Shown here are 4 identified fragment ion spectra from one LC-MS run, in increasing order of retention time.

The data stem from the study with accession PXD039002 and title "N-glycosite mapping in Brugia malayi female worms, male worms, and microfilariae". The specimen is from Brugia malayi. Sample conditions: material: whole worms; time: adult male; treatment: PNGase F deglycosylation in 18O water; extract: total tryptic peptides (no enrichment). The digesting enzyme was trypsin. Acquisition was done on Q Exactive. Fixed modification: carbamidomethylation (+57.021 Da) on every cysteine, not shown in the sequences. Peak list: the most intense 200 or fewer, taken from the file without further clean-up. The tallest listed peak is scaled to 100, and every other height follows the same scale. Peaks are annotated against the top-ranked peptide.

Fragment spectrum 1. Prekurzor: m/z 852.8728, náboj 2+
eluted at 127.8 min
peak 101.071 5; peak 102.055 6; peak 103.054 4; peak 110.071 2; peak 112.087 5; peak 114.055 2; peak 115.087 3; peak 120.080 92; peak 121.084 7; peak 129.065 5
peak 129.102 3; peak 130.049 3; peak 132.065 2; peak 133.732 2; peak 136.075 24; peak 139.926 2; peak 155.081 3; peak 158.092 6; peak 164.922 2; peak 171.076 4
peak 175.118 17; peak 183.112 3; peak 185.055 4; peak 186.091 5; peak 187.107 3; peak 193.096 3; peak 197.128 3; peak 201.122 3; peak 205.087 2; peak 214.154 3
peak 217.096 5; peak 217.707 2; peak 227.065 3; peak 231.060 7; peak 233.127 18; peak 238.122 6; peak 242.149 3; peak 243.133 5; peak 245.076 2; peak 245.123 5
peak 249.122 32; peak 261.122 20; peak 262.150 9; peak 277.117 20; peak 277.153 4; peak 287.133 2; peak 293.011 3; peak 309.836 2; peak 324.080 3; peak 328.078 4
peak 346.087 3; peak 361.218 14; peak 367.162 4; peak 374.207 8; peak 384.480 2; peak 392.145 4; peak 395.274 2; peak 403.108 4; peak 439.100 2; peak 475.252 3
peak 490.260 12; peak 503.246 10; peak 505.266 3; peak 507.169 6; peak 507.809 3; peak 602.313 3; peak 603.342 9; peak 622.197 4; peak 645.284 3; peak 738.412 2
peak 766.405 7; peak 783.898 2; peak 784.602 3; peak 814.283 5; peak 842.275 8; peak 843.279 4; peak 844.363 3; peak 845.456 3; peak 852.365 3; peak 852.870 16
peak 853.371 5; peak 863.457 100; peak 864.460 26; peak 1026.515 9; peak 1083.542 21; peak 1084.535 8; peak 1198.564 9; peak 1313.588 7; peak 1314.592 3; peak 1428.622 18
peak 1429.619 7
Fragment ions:
175.118: y1+ +R
262.150: y2+ +S
361.218: y3+ +V
490.260: y4+ +E
603.342: y5+ +L
766.405: y6+ +Y
863.457: y7+ +P
1026.515: y8+ +Y
1083.542: y9+ +G
1198.564: y10+ +D
1313.588: y11+ +D
1428.622: y12+ +D
277.117: b2+ +FE
392.145: b3+ +D
507.169: b4+ +D
622.197: b5+ +D
842.275: b7+ +GY
158.092: y1-NH3+
245.123: y2-NH3+
845.456: y7-H2O+
249.122: a2+
814.283: a7+
844.363: precursor-NH3++
852.870: precursor++
187.107: int(VS)
227.065: int(ED-H2O)
231.060: int(DD)
233.127: int(YP-CO)
243.133: int(LE)
245.076: int(ED)
261.122: int(YP)
277.153: int(YL)
346.087: int(DDD)
374.207: int(PYL)
403.108: int(DDDG)
503.246: int(PYLE)
505.266: int(YLEV)
602.313: int(PYLEV)
102.055: imm. E
112.087: imm. R-NH3
120.080: imm. F
136.075: imm. Y
121.084: imm. F isotope
843.279: b7+ isotope
853.371: precursor++ isotope
864.460: y7+ isotope
1314.592: y11+ isotope
1429.619: y12+ isotope
Rank 1: FEDDDGYPYLEVSR - 0.99
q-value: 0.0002; From protein: BMA-MYO-3 (Bma-myo-3, A0A1P6BIP7); Neutral mass: 1703.731 Da

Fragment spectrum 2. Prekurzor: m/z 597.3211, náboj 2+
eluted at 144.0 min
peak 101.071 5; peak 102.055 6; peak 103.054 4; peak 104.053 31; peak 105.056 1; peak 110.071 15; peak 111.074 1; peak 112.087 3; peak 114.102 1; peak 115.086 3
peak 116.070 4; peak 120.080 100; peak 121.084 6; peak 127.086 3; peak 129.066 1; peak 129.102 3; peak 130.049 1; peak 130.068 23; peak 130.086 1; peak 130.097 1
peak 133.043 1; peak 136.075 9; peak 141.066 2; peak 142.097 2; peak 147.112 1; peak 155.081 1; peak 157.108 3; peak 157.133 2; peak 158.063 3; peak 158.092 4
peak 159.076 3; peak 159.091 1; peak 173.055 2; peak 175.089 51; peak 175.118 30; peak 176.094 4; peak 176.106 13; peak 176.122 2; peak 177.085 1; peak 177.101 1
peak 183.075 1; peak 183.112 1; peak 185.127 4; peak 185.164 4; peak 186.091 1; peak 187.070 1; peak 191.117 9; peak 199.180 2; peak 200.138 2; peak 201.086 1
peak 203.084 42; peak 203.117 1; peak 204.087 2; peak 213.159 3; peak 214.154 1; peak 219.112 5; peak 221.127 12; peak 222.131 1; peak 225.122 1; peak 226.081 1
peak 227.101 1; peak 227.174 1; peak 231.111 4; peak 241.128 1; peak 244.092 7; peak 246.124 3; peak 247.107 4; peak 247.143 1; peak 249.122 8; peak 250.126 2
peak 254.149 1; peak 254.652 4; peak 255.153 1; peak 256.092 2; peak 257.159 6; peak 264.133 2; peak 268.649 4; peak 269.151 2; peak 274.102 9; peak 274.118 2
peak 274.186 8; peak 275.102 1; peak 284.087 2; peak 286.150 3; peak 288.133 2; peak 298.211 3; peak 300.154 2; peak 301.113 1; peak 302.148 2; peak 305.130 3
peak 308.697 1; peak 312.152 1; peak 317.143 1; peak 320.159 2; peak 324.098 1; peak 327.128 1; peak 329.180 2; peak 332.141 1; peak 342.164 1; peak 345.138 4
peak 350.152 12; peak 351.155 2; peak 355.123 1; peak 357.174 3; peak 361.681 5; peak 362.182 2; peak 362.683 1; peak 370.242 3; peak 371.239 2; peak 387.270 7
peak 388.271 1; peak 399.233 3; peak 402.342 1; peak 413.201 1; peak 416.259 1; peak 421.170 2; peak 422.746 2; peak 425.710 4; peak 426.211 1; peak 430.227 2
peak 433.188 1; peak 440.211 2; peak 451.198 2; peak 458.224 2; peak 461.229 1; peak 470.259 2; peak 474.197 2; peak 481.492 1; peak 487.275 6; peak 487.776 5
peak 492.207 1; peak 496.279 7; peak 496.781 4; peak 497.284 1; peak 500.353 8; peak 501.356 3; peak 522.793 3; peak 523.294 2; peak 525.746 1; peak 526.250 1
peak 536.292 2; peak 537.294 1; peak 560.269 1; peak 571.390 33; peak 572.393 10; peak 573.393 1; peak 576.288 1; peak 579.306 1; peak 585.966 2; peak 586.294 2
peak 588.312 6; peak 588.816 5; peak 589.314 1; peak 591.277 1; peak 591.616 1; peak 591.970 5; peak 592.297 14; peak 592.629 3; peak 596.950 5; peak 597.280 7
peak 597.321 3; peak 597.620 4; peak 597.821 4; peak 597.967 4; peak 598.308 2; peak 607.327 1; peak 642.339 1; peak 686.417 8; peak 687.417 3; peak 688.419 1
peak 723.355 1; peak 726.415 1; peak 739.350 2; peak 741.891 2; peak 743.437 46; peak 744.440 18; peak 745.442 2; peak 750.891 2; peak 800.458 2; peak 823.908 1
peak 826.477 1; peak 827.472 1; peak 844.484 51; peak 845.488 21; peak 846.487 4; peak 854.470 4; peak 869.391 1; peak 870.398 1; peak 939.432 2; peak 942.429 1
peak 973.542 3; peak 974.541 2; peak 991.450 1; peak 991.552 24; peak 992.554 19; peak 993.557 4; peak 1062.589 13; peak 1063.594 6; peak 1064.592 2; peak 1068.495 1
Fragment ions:
175.118: y1+ +R
274.186: y2+ +V
387.270: y3+ +L
500.353: y4+ +L
571.390: y5+ +A
686.417: y6+ +D
743.437: y7+ +G
844.484: y8+ +T
422.746: y8++
991.552: y9+ +F
496.279: y9++
1062.589: y10+ +A
203.084: b2+ +MA
350.152: b3+ +F
451.198: b4+ +T
157.108: y1-H2O+
158.092: y1-NH3+
257.159: y2-NH3+
370.242: y3-NH3+
726.415: y7-NH3+
826.477: y8-H2O+
973.542: y9-H2O+
487.275: y9-H2O++
522.793: y10-H2O++
332.141: b3-H2O+
433.188: b4-H2O+
175.089: a2+
588.312: precursor-H2O++
597.321: precursor++
141.066: int(TG-H2O)
157.133: int(AL-CO)
159.076: int(TG)
173.055: int(GD)
185.127: int(AL)
185.164: int(LV-CO)
187.070: int(DA)
191.117: int(AF-CO)
199.180: int(LL-CO)
213.159: int(LV)
219.112: int(AF)
221.127: int(FT-CO)
227.174: int(LL)
231.111: int(FT-H2O)
244.092: int(GDA)
249.122: int(FT)
256.092: int(TGD-H2O)
274.102: int(TGD)
298.211: int(ALL)
300.154: int(DAL)
302.148: int(AFT-H2O)
320.159: int(AFT)
345.138: int(TGDA)
357.174: int(GDAL)
421.170: int(FTGD)
104.053: imm. M
112.087: imm. R-NH3
120.080: imm. F
105.056: imm. M isotope
121.084: imm. F isotope
176.094: a2+ isotope
176.122: y1+ isotope
204.087: b2+ isotope
222.131: int(FT-CO) isotope
250.126: int(FT) isotope
351.155: b3+ isotope
388.271: y3+ isotope
487.776: y9-H2O++ isotope
496.781: y9++ isotope
497.284: y9++ 2nd isotope
501.356: y4+ isotope
523.294: y10-H2O++ isotope
572.393: y5+ isotope
573.393: y5+ 2nd isotope
588.816: precursor-H2O++ isotope
589.314: precursor-H2O++ 2nd isotope
597.821: precursor++ isotope
687.417: y6+ isotope
688.419: y6+ 2nd isotope
744.440: y7+ isotope
745.442: y7+ 2nd isotope
845.488: y8+ isotope
846.487: y8+ 2nd isotope
974.541: y9-H2O+ isotope
992.554: y9+ isotope
993.557: y9+ 2nd isotope
1063.594: y10+ isotope
1064.592: y10+ 2nd isotope
Rank 1: MAFTGDALLVR - 0.99
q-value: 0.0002; Neutral mass: 1192.628 Da

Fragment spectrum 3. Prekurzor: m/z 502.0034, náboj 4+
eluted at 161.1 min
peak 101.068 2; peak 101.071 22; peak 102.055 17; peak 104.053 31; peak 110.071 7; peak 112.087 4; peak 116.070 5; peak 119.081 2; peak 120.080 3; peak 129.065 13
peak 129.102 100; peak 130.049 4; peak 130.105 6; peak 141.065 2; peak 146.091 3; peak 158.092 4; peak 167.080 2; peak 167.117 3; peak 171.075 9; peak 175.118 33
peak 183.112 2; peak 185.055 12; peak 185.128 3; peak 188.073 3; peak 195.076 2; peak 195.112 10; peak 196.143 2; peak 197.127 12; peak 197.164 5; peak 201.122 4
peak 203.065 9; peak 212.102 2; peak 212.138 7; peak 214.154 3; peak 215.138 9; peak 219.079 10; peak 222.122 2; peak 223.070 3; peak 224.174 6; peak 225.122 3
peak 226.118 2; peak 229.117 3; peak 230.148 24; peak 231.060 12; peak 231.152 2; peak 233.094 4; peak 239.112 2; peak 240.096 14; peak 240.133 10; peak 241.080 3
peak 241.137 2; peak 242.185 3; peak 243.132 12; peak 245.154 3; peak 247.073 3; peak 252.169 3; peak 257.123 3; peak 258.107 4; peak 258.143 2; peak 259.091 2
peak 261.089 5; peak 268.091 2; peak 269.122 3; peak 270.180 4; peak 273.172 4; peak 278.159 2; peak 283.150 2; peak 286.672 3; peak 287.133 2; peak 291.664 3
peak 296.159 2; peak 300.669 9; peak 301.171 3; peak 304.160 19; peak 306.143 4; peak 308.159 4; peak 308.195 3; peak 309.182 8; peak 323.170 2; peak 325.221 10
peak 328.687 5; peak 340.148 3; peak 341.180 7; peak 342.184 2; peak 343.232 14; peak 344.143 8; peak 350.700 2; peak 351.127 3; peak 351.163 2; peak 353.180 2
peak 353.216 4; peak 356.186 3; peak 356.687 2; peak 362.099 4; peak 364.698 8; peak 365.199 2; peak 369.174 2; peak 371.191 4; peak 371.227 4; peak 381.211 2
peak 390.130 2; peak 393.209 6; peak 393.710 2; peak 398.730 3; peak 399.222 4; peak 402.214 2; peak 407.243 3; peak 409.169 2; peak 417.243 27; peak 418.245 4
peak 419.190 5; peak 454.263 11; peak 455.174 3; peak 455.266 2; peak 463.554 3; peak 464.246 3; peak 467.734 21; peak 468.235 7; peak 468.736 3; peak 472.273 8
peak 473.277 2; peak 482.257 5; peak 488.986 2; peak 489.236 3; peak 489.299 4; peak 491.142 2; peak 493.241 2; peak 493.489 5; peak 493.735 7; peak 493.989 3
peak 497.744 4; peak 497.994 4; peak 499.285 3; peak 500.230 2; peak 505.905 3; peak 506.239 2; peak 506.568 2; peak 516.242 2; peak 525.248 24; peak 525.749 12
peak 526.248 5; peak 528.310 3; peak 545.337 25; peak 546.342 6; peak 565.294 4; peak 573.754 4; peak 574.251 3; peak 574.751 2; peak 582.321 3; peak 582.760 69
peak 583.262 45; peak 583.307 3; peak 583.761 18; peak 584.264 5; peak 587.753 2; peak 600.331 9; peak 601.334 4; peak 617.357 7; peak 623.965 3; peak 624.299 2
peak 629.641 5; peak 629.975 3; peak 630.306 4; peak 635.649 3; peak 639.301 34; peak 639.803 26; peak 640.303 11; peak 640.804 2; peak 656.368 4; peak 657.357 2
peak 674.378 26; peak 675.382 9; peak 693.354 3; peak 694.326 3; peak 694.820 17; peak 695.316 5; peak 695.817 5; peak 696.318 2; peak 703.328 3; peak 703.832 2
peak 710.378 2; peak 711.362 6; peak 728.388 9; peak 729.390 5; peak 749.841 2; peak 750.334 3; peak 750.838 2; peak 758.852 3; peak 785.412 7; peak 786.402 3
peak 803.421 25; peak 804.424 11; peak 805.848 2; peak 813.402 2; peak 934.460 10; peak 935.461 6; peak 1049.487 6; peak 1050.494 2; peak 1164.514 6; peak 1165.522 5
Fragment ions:
175.118: y1+ +R
304.160: y2+ +E
417.243: y3+ +L
545.337: y4+ +K
273.172: y4++
674.378: y5+ +E
803.421: y6+ +E
402.214: y6++
934.460: y7+ +M
467.734: y7++
1049.487: y8+ +D
525.248: y8++
1164.514: y9+ +D
582.760: y9++
639.301: y10++ +L
703.328: y11++ +Q
230.148: b2+ +TK
343.232: b3+ +I
472.273: b4+ +E
600.331: b5+ +Q
300.669: b5++
728.388: b6+ +Q
364.698: b6++
158.092: y1-NH3+
287.133: y2-NH3+
528.310: y4-NH3+
656.368: y5-H2O+
657.357: y5-NH3+
328.687: y5-H2O++
785.412: y6-H2O+
786.402: y6-NH3+
393.209: y6-H2O++
516.242: y8-H2O++
573.754: y9-H2O++
694.326: y11-H2O++
694.820: y11-NH3++
758.852: y12-NH3++
212.138: b2-H2O+
325.221: b3-H2O+
454.263: b4-H2O+
582.321: b5-H2O+
583.307: b5-NH3+
291.664: b5-H2O++
710.378: b6-H2O+
711.362: b6-NH3+
356.186: b6-NH3++
497.744: precursor-NH3++++
201.122: int(LD-CO)
203.065: int(DD-CO)
215.138: int(IE-CO)
219.079: int(DM-CO)
225.122: int(IE-H2O)
229.117: int(LD)
231.060: int(DD)
233.094: int(ME-CO)
240.096: int(EQ-H2O)
240.133: int(EK-H2O)
241.080: int(EE-H2O)
242.185: int(KI)
243.132: int(IE)
247.073: int(DM)
257.123: int(QQ)
258.107: int(EQ)
258.143: int(EK)
259.091: int(EE)
261.089: int(ME)
344.143: int(LDD)
353.180: int(IEQ-H2O)
353.216: int(KIE-H2O)
362.099: int(DDM)
371.191: int(IEQ)
371.227: int(KIE)
390.130: int(MEE)
491.142: int(DDME)
499.285: int(KIEQ)
101.071: imm. Q
102.055: imm. E
104.053: imm. M
112.087: imm. R-NH3
231.152: b2+ isotope
241.137: int(EK-H2O) isotope
301.171: b5++ isotope
356.687: b6-NH3++ isotope
365.199: b6++ isotope
393.710: y6-H2O++ isotope
418.245: y3+ isotope
455.266: b4-H2O+ isotope
468.235: y7++ isotope
468.736: y7++ 2nd isotope
473.277: b4+ isotope
497.994: precursor-NH3++++ isotope
525.749: y8++ isotope
526.248: y8++ 2nd isotope
546.342: y4+ isotope
574.251: y9-H2O++ isotope
574.751: y9-H2O++ 2nd isotope
583.262: y9++ isotope
583.761: y9++ 2nd isotope
584.264: y9++ 3rd isotope
601.334: b5+ isotope
639.803: y10++ isotope
640.303: y10++ 2nd isotope
640.804: y10++ 3rd isotope
675.382: y5+ isotope
695.316: y11-NH3++ isotope
695.817: y11-NH3++ 2nd isotope
696.318: y11-NH3++ 3rd isotope
703.832: y11++ isotope
729.390: b6+ isotope
804.424: y6+ isotope
935.461: y7+ isotope
1050.494: y8+ isotope
1165.522: y9+ isotope
Rank 1: TKIEQQLDDMEEKLER - 0.99
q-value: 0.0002; From protein: BMA-MYO-3 (Bma-myo-3, A0A1P6BIP7); Neutral mass: 2003.984 Da

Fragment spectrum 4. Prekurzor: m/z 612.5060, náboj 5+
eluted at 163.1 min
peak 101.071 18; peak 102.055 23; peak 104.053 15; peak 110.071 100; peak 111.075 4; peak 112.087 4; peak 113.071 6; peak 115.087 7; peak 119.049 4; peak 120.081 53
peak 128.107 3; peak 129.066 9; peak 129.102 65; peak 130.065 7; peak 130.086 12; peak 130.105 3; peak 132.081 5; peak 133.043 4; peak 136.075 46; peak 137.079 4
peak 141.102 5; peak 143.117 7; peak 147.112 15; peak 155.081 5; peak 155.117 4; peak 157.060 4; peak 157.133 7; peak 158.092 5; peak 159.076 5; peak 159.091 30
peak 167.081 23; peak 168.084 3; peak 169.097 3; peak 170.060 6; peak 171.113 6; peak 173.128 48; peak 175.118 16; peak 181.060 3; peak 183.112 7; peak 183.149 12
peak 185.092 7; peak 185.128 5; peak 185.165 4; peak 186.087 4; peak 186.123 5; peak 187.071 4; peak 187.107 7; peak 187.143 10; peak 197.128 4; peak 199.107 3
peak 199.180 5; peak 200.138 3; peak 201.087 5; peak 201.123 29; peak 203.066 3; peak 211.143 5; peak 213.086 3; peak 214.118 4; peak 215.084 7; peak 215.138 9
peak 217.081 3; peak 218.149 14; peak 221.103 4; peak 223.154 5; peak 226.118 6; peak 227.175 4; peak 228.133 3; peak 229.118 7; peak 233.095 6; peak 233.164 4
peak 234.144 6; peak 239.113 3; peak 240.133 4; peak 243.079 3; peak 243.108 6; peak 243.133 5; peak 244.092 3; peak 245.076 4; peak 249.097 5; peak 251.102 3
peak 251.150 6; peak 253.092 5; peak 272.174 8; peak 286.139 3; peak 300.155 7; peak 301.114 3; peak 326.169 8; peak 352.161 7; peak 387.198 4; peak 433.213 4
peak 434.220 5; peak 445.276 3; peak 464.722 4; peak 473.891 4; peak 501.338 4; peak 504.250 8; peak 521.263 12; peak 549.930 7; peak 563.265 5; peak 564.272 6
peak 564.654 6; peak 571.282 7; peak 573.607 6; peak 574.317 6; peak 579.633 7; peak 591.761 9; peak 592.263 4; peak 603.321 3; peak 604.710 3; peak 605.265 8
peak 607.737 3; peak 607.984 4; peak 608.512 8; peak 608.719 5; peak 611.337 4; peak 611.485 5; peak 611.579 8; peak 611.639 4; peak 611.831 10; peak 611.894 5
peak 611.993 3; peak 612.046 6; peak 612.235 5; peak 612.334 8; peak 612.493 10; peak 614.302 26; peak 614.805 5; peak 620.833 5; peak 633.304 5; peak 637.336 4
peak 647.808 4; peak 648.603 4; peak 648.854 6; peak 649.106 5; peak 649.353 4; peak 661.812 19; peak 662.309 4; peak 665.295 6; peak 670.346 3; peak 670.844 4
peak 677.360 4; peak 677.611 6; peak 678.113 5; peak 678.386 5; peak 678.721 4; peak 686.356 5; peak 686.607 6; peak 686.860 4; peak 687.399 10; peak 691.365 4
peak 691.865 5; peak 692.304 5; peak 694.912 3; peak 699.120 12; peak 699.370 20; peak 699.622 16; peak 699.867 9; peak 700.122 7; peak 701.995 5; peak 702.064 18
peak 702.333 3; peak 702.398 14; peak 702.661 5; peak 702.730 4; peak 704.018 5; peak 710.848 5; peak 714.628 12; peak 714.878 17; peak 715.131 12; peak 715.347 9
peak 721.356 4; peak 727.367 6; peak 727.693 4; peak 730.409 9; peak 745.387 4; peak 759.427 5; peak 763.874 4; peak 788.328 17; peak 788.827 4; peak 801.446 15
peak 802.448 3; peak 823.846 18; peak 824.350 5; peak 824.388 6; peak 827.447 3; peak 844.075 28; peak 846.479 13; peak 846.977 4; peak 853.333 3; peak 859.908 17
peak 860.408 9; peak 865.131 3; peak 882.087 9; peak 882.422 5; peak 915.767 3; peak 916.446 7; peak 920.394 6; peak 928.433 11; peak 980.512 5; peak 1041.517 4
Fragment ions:
147.112: y1+ +K
218.149: y2+ +A
434.220: y4+ +TD
571.282: y5+ +H
928.433: y8+ +DIE
464.722: y8++
1041.517: y9+ +L
521.263: y9++
614.302: y10++ +W
670.844: y11++ +I
763.874: y13++ +DA
579.633: y15+++ +PL
352.161: b3+ +DVH
605.265: b10++
661.812: b11++ +I
473.891: b12+++ +P
824.388: b14++ +LD
549.930: b14+++
859.908: b15++ +A
573.607: b15+++
916.446: b16++ +I
129.102: y1-H2O+
130.086: y1-NH3+
200.138: y2-H2O+
201.123: y2-NH3+
187.107: a2+
300.155: int(LDA)
326.169: int(DIP)
102.055: imm. E
110.071: imm. H
120.081: imm. F
159.091: imm. W
111.075: imm. H isotope
130.105: y1-H2O+ isotope
614.805: y10++ isotope
662.309: b11++ isotope
860.408: b15++ isotope
Rank 1: DVHTNFDKHDIPLDAIWLDIEHTDAK - 0.90
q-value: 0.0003; From protein: BMA-AAGR-4 (bma-aagr-4, A0A0H5S6I5); Neutral mass: 3057.494 Da